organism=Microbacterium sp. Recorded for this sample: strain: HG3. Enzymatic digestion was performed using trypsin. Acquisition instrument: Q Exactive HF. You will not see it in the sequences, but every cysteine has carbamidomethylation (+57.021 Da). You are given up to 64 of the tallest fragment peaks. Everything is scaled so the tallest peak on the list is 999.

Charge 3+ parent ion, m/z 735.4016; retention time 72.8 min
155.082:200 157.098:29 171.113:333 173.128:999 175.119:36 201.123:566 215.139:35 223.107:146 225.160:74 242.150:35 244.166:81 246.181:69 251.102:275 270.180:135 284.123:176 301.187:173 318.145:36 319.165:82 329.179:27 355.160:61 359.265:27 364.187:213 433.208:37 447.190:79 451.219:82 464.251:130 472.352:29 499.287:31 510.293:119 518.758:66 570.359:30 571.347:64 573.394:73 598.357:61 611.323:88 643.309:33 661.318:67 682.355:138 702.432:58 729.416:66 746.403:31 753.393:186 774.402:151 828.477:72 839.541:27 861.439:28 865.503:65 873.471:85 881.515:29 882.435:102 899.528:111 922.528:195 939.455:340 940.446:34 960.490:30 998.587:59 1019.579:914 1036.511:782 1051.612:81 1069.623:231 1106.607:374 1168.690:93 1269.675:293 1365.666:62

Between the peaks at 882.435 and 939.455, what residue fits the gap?
The step is 57.020; glycine (G) has residue mass 57.021 and matches it.

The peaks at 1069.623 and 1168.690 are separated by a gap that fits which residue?
It works out to 99.067, which fits valine (V) (residue mass 99.068).

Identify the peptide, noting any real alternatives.
VAVASGLKLTEVPGEAAFYGPK
Estimated confidence: 99%

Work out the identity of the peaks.
171.113 → b(2)
242.150 → int AVA
244.166 → y(2)
270.180 → b(3)
284.123 → int PGE
301.187 → y(3)
318.145 → int YGP
329.179 → int AVAS
355.160 → int PGEA
433.208 → y(8)-NH3(2+)
464.251 → y(4)
518.758 → y(10)(2+)
570.359 → a(7)
598.357 → b(7)
611.323 → y(5)
682.355 → y(6)
753.393 → y(7)
839.541 → b(9)
882.435 → y(8)
939.455 → y(9)
1036.511 → y(10)
1051.612 → b(11)-H2O
1069.623 → b(11)
1168.690 → b(12)
1365.666 → y(13)

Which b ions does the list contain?
b2, b3, b7, b9, b11 and b12.

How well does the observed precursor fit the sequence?
Taking 735.4036 as the calculated m/z, the error equals -2.7 ppm.

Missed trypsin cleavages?
1, on the C-terminal side of K8.